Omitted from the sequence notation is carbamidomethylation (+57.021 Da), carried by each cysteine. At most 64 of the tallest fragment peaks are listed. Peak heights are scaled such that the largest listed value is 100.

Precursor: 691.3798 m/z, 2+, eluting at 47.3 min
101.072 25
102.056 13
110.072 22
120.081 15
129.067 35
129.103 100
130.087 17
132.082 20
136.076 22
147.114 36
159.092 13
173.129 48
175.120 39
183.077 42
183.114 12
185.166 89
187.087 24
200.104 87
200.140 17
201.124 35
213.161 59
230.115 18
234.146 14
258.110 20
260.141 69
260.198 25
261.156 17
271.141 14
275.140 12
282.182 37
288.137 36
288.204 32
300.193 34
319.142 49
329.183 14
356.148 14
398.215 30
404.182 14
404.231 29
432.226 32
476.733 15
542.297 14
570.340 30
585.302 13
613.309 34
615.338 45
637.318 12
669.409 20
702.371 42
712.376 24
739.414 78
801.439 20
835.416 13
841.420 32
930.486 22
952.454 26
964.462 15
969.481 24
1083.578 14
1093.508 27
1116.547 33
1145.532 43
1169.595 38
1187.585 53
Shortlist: {"VLSLQEVSQHNK": "99%"}
Formula: C59H100N18O20
Calculated mass: 1380.7361 Da
Precursor mass error: +6.5 ppm
Intensity explained: 36%
Bonds covered: 9 of 11
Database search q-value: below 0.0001
Protein: L-lactate dehydrogenase (cytochrome) (CYB2, Q5AKX8)
Position in protein: 2-13
Species: Candida albicans
Ions assigned: 147.114 = y1; 261.156 = y2; 398.215 = y3; 613.309 = y5; 712.376 = y6; 841.420 = y7; 969.481 = y8; 1169.595 = y10; 585.302 = y10++; 213.161 = b2; 300.193 = b3; 129.103 = y1-H2O; 130.087 = y1-NH3; 952.454 = y8-NH3; 476.733 = y8-NH3++; 282.182 = b3-H2O; 185.166 = a2; 329.183 = SLQ internal; 101.072 = imm. Q; 102.056 = imm. E; 110.072 = imm. H

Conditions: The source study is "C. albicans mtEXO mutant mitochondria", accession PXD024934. The sample derives from Candida albicans. Experimental condition: material: isolated mitochondria; extract: FASP trypsin digest. Proteolysis was carried out with trypsin. These are HCD spectra acquired on LTQ Orbitrap Elite.